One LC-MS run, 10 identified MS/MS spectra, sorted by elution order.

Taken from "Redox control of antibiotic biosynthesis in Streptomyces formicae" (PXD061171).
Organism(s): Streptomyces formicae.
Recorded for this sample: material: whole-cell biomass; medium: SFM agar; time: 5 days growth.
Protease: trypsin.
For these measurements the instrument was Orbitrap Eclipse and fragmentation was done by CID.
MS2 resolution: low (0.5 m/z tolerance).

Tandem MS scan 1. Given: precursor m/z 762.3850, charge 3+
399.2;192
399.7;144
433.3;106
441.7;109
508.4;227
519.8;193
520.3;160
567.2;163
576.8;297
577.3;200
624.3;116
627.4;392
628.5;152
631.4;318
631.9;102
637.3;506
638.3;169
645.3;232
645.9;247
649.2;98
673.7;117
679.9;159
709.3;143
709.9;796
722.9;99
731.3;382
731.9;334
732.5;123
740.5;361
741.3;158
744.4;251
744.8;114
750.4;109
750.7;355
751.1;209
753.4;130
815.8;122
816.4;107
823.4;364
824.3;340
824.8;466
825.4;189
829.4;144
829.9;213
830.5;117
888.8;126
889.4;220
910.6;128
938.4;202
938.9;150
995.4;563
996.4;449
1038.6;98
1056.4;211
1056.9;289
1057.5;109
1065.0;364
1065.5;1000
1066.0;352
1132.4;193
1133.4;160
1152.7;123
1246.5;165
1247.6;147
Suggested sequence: [TMTpro]-QGHIGIQNHGDADEVSFR via the M+1 peak (98%)
Fragment ions:
995.4	y9
637.3	y5
824.8	b13 2+
996.4	y9 isotope
627.4	b3
731.3	b11 2+
823.4	y7
740.5	b4
576.8	b8 2+
744.4	y13 2+
645.3	b9 2+
508.4	y4
938.4	y8
1132.4	y10
519.8	b7 2+
399.2	b5 2+
638.3	y5 isotope
1246.5	y11
1133.4	y10 isotope
628.5	b3 isotope
938.9	b15 2+
1247.6	y11 isotope
829.4	y15 2+
910.6	b6
1152.7	b8
624.3	y11 2+
433.3	b1
1038.6	b7

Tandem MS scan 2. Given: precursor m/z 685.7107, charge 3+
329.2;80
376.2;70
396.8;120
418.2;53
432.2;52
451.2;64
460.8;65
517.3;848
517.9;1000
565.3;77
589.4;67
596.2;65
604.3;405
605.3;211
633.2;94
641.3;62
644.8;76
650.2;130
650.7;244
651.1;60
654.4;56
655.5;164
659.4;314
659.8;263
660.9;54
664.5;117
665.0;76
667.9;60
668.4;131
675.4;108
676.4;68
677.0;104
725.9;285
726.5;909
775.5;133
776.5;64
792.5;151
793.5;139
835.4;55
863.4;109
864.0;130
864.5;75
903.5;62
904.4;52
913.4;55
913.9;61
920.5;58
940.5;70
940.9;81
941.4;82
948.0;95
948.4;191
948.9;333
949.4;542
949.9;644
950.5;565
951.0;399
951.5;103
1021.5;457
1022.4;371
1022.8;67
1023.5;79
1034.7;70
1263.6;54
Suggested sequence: [TMTpro]-ALDAC[Carbamidomethyl]ADLGAPLPRPGR via the M+1 peak (99%)
Fragment ions:
517.3	y10 2+
1021.5	b7
604.3	b3
1022.4	b7 isotope
725.9	y14 2+
605.3	b3 isotope
792.5	y7
775.5	y7-NH3
396.8	y7 2+
863.4	y8 or b14 2+
675.4	b4
940.9	b16 2+
329.2	y3
565.3	y5-NH3
376.2	b1
596.2	b9 2+
920.5	y9
835.4	b5
432.2	y8 2+

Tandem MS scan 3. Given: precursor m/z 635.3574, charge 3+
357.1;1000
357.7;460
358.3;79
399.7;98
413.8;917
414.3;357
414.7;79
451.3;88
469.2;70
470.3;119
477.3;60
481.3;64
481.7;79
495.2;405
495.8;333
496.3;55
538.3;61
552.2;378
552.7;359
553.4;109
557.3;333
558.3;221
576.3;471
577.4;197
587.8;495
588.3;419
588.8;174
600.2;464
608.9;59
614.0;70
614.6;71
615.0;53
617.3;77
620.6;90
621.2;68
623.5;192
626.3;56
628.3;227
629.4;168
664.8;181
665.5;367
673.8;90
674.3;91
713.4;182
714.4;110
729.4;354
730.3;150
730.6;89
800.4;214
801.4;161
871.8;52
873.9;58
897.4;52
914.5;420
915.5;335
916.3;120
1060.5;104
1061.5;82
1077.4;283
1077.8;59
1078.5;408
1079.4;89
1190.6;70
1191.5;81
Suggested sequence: [TMTpro]-ATVHLYNATAPVWR via the M+1 peak (99%)
Fragment ions:
357.1	b4 2+
413.8	b5 2+
587.8	b8 2+
576.3	b3
914.5	y8
495.2	b6 2+
552.2	b7 2+
729.4	y6
557.3	y4
1077.4	y9
628.3	y5
800.4	y7
577.4	b3 isotope
713.4	b4
664.8	y11 2+ or b10-H2O 2+
730.3	y6 isotope
714.4	b4 isotope
1060.5	y9-NH3
674.3	b10 2+
1061.5	y9-NH3 isotope
1190.6	y10
477.3	b2
897.4	y8-NH3

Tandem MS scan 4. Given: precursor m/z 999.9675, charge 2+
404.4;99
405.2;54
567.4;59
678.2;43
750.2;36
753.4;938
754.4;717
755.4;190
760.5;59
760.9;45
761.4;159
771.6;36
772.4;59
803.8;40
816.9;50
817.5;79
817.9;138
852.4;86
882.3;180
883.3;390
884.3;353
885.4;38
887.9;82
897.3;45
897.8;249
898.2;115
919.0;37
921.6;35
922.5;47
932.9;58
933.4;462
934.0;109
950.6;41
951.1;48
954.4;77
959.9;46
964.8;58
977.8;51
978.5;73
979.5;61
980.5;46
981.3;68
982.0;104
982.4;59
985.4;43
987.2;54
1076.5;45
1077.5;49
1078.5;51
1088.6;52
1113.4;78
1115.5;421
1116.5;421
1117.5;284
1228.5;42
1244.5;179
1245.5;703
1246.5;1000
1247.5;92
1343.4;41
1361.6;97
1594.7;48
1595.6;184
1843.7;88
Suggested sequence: [TMTpro]-VYADPAGHPFC[Carbamidomethyl]LC[Carbamidomethyl]AD via the M+2 peak (99%)
Fragment ions:
753.4	b4
1115.5	b8
882.3	y7
1244.5	y11
404.4	b1
978.5	b7
567.4	b2
1076.5	y9
950.6	a7
921.6	b6

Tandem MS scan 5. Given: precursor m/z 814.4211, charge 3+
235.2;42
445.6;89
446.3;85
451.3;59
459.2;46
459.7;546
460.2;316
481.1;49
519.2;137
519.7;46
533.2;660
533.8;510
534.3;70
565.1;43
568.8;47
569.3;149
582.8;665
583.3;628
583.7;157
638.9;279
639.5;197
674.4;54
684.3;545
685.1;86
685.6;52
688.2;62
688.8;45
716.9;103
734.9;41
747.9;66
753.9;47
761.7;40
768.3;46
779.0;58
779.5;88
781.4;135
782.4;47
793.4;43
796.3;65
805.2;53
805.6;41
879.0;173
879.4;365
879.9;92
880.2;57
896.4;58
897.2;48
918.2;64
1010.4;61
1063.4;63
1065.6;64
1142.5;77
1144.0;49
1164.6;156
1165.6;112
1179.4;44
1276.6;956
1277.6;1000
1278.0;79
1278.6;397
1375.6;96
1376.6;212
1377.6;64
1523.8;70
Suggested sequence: [TMTpro]-SYEPHFVPGLLQTEEYAR via the M+1 peak (99%)
Fragment ions:
1276.6	y11
582.8	b7 2+
533.2	b6 2+
459.7	b5 2+
684.3	b3
879.4	y15 2+
638.9	y11 2+
1164.6	b7
781.4	b4
1165.6	b7 isotope
716.9	b10 2+
1375.6	y12
685.1	b3 isotope
1065.6	b6
688.2	y12 2+
896.4	y7
782.4	b4 isotope
768.3	y6
1179.4	y10
761.7	y13 2+

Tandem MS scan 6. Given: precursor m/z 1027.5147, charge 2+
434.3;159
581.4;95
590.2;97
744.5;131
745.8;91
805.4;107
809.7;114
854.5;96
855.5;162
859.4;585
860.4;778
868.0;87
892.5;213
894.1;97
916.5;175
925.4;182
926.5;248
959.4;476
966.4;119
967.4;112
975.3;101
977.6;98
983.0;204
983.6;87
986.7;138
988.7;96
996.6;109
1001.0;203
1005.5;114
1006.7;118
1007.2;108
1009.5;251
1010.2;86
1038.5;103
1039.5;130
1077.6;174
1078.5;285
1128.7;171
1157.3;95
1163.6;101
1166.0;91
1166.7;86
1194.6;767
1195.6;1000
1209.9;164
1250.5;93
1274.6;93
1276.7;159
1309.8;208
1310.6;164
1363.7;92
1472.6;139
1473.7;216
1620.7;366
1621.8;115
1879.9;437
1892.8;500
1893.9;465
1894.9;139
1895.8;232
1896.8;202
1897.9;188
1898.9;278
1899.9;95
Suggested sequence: [TMTpro]-EFYDGVIFSTGATADR via the M+1 peak (99%)
Fragment ions:
1194.6	y12
859.4	b4
1309.8	y13
925.4	y9
916.5	b5
1128.7	b7
1310.6	y13 isotope
434.3	b1
1472.6	y14
744.5	b3
1038.5	y10
590.2	y6
581.4	b2

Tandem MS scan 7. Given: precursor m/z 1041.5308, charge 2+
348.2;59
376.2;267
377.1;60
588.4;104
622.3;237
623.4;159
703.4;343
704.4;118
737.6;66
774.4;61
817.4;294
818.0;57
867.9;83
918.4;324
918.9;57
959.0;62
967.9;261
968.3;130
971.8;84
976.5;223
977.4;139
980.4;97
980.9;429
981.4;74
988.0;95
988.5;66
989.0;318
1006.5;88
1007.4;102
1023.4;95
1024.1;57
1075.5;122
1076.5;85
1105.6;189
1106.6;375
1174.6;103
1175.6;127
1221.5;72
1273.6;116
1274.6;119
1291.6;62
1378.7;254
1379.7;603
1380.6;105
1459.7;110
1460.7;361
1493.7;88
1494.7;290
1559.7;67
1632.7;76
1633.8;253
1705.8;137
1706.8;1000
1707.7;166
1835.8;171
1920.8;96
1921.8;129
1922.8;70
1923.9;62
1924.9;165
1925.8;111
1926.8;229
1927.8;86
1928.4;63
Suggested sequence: [TMTpro]-APDDSADVVVADVFGGSR via the M+1 peak (99%)
Fragment ions:
703.4	b4
376.2	y4 or b1
1378.7	y14
622.3	y6
976.5	b7
1105.6	y11
977.4	b7 isotope
1705.8	y17 or b14
1075.5	b8
1274.6	y13-NH3
704.4	b4 isotope
1273.6	b10
1459.7	b12
588.4	b3
1174.6	b9
1006.5	y10
1493.7	y15
1076.5	b8 isotope
988.5	y10-H2O
1291.6	y13
348.2	a1

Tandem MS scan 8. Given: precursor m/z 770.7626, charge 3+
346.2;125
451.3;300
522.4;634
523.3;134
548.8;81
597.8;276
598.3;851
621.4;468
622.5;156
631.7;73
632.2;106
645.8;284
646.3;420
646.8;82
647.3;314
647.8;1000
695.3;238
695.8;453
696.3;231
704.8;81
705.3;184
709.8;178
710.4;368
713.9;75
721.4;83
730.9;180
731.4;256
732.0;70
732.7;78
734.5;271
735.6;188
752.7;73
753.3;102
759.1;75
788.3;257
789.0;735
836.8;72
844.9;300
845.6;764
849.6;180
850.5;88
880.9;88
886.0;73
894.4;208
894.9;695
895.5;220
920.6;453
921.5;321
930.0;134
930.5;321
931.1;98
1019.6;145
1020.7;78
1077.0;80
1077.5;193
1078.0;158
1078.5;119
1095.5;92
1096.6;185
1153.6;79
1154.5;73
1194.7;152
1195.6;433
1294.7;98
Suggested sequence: [TMTpro]-WFGGMVGNHVADLVAK[TMTpro] via the M+1 peak (95%)
Fragment ions:
894.9	b14 2+
522.4	y2
621.4	y3
920.6	y6
695.8	b10 2+
646.3	b9 2+
921.5	y6 isotope
451.3	y1
844.9	b13 2+
734.5	y4
788.3	b12 2+
849.6	y5
730.9	b11 2+
622.5	y3 isotope
1019.6	y7
930.0	b15 2+
523.3	y2 isotope
850.5	y5 isotope
1153.6	b8
1020.7	y7 isotope
713.9	y11 2+

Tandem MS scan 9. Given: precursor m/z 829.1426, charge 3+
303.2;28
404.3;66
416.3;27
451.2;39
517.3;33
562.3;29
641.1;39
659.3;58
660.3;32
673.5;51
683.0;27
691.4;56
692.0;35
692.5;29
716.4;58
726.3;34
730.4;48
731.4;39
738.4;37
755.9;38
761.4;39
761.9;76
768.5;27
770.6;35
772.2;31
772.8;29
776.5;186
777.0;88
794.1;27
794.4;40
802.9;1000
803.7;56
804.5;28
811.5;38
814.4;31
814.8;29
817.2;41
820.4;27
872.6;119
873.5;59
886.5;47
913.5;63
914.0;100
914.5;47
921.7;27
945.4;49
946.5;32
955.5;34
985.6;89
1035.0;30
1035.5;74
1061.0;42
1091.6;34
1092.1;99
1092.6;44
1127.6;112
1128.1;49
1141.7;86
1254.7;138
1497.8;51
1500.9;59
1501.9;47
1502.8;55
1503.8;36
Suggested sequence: [TMTpro]-IAAAAGIPVVLTSASQAGDALAGR via the M+1 peak (90%)
Fragment ions:
872.6	b7
1127.6	b22 2+
914.0	b17 2+
873.5	b7 isotope
691.4	b12 2+
945.4	y10
730.4	y8
770.6	b14 2+
1091.6	b21 2+
946.5	y10 isotope
1035.0	b20 2+
303.2	y3
416.3	y4

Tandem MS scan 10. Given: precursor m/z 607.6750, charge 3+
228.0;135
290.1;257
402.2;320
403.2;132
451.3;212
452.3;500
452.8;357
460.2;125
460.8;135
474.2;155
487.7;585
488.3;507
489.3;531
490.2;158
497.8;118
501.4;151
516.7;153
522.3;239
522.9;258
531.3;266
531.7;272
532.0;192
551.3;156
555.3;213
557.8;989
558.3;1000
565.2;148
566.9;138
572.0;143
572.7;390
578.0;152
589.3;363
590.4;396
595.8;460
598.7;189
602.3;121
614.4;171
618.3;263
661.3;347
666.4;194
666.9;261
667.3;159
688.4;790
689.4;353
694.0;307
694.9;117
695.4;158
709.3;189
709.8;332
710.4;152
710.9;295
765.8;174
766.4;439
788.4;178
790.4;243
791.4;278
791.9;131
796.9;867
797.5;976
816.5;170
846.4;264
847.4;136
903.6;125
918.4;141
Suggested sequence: [TMTpro]-AATEIIASAVDALDR via the M+1 peak (90%)
Fragment ions:
557.8	b9-H2O 2+
688.4	y6
487.7	b7 2+
766.4	b13 2+
572.7	y11 2+
589.3	y5
689.4	y6 isotope
709.8	b12 2+
531.3	b8 2+
846.4	y8
290.1	y2
790.4	b5
474.2	y4
566.9	b9 2+
847.4	y8 isotope
903.6	b6